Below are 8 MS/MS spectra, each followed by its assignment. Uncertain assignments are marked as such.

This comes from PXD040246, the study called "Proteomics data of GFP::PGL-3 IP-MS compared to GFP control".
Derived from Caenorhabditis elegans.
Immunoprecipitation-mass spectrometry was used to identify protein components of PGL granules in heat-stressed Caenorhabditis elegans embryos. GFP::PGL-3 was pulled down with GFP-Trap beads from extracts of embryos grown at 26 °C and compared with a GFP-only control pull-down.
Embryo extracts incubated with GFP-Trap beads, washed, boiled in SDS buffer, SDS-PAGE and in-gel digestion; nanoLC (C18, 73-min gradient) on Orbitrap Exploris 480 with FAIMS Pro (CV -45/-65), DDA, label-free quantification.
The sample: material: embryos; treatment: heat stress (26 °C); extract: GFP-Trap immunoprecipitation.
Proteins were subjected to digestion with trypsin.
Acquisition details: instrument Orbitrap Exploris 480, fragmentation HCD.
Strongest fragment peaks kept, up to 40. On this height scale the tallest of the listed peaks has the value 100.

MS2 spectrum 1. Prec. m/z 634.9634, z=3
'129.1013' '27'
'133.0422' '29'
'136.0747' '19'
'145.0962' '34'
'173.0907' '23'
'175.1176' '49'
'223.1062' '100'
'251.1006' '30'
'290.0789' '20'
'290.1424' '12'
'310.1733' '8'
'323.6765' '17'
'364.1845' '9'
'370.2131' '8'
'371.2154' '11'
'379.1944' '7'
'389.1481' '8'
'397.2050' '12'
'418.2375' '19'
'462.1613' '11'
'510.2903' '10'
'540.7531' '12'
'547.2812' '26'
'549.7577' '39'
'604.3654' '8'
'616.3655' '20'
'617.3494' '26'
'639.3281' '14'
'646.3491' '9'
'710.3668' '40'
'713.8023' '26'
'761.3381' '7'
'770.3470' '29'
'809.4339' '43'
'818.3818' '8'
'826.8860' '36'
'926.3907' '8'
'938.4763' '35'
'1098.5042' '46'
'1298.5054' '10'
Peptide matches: {"SYLLKNEEC[Trioxidation]EVEKDR": "85%"}
Mass error: +0.4 ppm
Labelled peaks:
imm Y 136.07
y1 175.12
a2 223.11
b2 251.10
y2 290.14
y5++ 323.68
b3 364.18
y6-H2O++ 379.19
y3 418.24
y4 547.28
y5 646.35
y11++ 713.80
y12-H2O++ 761.34
y12++ 770.35
y13-NH3++ 818.38
y13++ 826.89
y7 926.39
y10 1298.51

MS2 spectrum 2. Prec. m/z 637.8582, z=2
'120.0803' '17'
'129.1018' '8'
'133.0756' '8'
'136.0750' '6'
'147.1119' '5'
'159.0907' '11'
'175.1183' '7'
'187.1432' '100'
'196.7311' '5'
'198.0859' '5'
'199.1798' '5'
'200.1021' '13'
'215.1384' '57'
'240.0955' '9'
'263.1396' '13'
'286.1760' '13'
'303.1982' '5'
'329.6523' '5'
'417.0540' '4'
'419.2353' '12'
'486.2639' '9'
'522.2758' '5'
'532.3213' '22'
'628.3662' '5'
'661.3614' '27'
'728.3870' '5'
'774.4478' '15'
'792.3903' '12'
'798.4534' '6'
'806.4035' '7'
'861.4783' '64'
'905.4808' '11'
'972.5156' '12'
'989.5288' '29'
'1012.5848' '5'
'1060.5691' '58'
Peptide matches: {"TLAQSIELRPF": "99%"}
Mass error: -0.9 ppm
Labelled peaks:
imm F 120.08
a2 187.14
internal-AQ 200.10
b2 215.14
y2 263.14
b3 286.18
y3 419.24
y8-H2O++ 486.26
y9-NH3++ 522.28
y4 532.32
y5 661.36
y6 774.45
y7 861.48
y8-NH3 972.52
y8 989.53
b9 1012.58
y9 1060.57

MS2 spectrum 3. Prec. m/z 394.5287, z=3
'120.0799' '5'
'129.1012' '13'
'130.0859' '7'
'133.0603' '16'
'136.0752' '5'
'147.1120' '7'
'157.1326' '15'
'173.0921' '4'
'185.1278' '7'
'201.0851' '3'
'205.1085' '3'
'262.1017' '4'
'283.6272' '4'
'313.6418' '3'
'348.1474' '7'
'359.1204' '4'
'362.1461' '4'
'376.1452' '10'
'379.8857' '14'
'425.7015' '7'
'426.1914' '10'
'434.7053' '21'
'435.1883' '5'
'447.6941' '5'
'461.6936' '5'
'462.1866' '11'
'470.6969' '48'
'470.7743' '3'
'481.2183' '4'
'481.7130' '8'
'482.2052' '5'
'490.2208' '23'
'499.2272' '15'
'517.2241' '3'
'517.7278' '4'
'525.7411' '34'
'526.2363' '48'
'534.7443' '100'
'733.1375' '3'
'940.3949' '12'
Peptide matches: {"LAELEEALQK and a calcium ion in place of two protons (+37.947 Da), position not fixed by the fragments": "90%"}
Labelled peaks:
y1-H2O 129.10
y1-NH3 130.09
y1 147.11
a2 157.13
internal-AE-CO 173.09
b2 185.13
internal-AE 201.09
y5++ 313.64
y7-H2O++ 425.70
y7-NH3++ 426.19
y7++ 434.71
y8-H2O++ 490.22
y8++ 499.23
y9-H2O++ 525.74
y9-NH3++ 526.24
y9++ 534.74

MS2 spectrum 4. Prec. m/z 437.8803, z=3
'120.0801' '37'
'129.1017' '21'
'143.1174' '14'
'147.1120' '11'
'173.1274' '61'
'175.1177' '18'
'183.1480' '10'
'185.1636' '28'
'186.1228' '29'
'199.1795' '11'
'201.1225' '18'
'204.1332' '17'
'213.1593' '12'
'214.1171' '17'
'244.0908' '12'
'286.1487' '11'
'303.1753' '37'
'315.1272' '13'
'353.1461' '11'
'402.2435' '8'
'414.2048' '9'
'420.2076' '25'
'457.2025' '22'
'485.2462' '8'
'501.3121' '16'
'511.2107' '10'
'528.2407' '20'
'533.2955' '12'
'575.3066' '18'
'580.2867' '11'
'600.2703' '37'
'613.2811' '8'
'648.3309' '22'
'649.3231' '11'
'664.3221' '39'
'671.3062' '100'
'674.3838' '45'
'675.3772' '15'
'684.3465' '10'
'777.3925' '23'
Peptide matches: {"NVQDAIADAE[Dehydrated]QR": "80%", "NVQDAIAD[Dehydrated]AEQR": "5%"}
Labelled peaks, assuming the first:
y1 175.12
a2 186.12
b2 214.12
y2-NH3 286.15
y2 303.18
internal-QDA 315.13
y3 414.20
b4 457.20
y4 485.25
b5-NH3 511.21
b5 528.24
y5 600.27
y6 671.31

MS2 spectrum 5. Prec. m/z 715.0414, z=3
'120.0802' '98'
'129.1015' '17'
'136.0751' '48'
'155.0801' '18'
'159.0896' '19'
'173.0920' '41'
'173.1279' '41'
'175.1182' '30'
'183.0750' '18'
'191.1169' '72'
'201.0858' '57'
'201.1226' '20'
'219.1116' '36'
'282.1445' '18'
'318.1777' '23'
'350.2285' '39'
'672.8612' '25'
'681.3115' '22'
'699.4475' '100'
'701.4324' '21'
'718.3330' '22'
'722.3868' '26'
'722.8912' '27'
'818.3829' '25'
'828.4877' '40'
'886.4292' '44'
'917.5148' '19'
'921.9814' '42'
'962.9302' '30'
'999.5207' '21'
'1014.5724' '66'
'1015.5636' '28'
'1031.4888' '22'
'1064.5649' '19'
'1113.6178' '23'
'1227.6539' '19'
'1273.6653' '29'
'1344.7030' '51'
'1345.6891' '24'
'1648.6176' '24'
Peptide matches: {"EAVGDNLVAC[Carbamidomethyl]VWEPSIVKR with an M+1 precursor": "99%"}
Labelled peaks:
imm W 159.09
a2 173.09
internal-SI-CO 173.13
y1 175.12
b2-H2O 183.08
b2 201.09
internal-SI 201.12
b3-H2O 282.14
y6++ 350.23
y11++ 672.86
b7-H2O 681.31
y6 699.45
y12++ 722.39
y12++ isotope 722.89
y7 828.49
y16++ 921.98
y8 1014.57
y10 1273.67
y11 1344.70

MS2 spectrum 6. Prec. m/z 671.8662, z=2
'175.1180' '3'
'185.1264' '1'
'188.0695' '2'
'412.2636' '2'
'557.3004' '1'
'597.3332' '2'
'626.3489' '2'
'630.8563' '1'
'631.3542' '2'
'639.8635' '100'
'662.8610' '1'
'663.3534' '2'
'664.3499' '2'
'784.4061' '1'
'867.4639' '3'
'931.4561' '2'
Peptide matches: {"LAARPQM[Oxidation]PSSLR": "85%", "LAARP[Oxidation]QMPSSLR": "5%"}
Mass error: -0.6 ppm
Labelled peaks, assuming the first:
y1 175.12
b2 185.13
b4 412.26
p-CH4SO++ 639.86
p-H2O++ 662.86
p-NH3++ 663.35
b7 784.41
y8-CH4SO 867.46
y8 931.46

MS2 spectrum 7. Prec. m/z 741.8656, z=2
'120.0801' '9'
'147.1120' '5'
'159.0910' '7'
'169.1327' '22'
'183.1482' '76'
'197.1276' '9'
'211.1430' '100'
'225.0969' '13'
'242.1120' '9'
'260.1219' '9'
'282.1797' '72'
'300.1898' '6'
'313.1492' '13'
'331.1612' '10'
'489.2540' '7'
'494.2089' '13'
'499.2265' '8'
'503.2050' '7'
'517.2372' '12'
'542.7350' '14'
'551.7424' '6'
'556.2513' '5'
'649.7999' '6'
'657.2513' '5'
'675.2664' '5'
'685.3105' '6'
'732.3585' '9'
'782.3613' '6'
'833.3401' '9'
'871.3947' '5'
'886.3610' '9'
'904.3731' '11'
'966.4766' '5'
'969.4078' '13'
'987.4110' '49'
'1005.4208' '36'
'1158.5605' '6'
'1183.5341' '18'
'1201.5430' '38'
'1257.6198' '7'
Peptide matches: unassigned

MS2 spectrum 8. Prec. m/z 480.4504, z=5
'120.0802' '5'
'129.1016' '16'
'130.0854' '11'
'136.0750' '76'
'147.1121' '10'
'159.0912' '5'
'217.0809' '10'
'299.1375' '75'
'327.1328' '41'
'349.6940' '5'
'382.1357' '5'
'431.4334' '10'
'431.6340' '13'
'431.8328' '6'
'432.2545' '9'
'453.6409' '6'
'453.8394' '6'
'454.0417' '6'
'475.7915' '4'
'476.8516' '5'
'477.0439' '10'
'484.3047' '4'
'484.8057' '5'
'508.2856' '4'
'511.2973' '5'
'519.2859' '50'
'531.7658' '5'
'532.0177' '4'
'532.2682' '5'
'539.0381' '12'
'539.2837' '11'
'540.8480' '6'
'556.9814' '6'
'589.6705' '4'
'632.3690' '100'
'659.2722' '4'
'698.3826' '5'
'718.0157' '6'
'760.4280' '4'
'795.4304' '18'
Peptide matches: {"DEHYSPHWQHLQQLRPVVK with an M+1 precursor": "85%"}
Labelled peaks:
y1-H2O 129.10
y1-NH3 130.09
imm Y 136.08
y1 147.11
imm W 159.09
a2 217.08
b3 382.14
y17^5 431.43
y17^5 isotope 431.63
y17^5 2nd isotope 431.83
y8-NH3++ 475.79
y8++ 484.30
y8++ isotope 484.81
y12+++ 511.30
y9++ 540.85
y13+++ 556.98
b10++ 659.27
b17+++ 718.02